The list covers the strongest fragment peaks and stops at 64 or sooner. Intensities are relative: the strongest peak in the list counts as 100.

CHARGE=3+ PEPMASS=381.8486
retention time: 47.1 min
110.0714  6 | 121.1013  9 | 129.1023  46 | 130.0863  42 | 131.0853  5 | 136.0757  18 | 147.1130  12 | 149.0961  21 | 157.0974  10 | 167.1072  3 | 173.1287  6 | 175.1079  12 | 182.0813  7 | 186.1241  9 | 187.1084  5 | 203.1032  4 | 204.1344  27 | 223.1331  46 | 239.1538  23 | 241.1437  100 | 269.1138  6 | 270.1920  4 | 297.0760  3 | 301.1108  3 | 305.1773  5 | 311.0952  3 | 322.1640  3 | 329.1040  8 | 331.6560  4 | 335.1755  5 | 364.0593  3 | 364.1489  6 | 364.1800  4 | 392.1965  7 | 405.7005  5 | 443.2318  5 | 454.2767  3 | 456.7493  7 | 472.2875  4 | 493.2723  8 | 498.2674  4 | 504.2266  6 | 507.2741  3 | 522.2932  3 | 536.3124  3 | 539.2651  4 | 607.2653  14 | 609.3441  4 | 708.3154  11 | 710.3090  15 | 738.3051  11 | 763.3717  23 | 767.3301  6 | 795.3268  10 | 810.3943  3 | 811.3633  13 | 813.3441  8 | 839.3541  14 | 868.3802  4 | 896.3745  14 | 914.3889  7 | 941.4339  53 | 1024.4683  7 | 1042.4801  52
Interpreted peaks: y1 = 147.1130, y2 = 204.1344, y3 = 335.1755, y4 = 392.1965, y5 = 539.2651, y7 = 810.3943, y7^2+ = 405.7005, y8 = 941.4339, y9 = 1042.4801, b2 = 203.1032, y1-H2O = 129.1023, y1-NH3 = 130.0863, y2-H2O = 186.1241, y2-NH3 = 187.1084, y9-H2O = 1024.4683, a2 = 175.1079, internal TMRD = 504.2266
Matches:
1. TTMRDFGMGK	high
Mods: none
Monoisotopic mass: 1142.5212 Da
Mass error: +2.4 ppm
Cleavages seen: 8 of 9
Neutral mass: 1142.524 Da
Residues whose order the peaks leave open: R4-D5

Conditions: Organism of origin: Homo sapiens. Experimental condition: material: primary tumor tissue (colon); clinical group: colorectal adenocarcinoma; extract: HLA class I peptides (W6/32 immunoprecipitation). Data were acquired on peptides that had not been treated with a protease. Instrument: Orbitrap Ascend.